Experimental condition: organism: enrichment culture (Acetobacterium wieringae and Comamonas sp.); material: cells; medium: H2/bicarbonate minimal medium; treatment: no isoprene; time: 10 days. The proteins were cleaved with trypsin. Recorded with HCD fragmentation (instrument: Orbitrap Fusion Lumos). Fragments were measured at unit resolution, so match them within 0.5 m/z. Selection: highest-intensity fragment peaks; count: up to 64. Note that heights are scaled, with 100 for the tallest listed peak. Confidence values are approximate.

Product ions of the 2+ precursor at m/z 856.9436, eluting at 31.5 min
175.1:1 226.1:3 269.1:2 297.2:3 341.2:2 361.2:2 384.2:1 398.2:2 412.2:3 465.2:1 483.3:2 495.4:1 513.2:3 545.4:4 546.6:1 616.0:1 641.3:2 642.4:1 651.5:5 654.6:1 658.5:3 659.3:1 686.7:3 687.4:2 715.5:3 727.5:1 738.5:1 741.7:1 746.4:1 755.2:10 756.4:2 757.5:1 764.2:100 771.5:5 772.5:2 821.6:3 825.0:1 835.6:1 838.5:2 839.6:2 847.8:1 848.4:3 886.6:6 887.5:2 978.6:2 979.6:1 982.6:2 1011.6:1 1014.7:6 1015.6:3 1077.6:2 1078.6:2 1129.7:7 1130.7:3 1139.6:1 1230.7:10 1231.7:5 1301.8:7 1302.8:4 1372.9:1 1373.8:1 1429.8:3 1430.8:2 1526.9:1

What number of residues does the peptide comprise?
17 amino acid residues.

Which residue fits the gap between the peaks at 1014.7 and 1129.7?
The observed gap, 115.0, agrees with the residue mass of aspartate (D), 115.0.

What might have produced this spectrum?
ADPGAATDKDLIALGER (99%)

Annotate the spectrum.
y(3) at 361.2 | b(5) at 412.2 | y(5) at 545.4 | y(12)++ at 651.5 | y(6) at 658.5 | y(6) 13C at 659.3 | y(14)++ at 715.5 | y(15)-H2O++ at 755.2 | y(15)++ at 764.2 | y(7) at 771.5 | y(7) 13C at 772.5 | y(16)++ at 821.6 | y(8) at 886.6 | y(8) 13C at 887.5 | y(9) at 1014.7 | y(9) 13C at 1015.6 | y(10) at 1129.7 | y(10) 13C at 1130.7 | y(11) at 1230.7 | y(11) 13C at 1231.7 | y(12) at 1301.8 | y(12) 13C at 1302.8 | y(14) at 1429.8 | y(14) 13C at 1430.8

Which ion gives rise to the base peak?
The peak at m/z 764.2 comes from y(15)++, that is, the last 15 residues (PGAATDKDLIALGER), charge 2+.

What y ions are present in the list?
y3, y5, y6, y7, y8, y9, y10, y11, y12, y14, y15 and y16.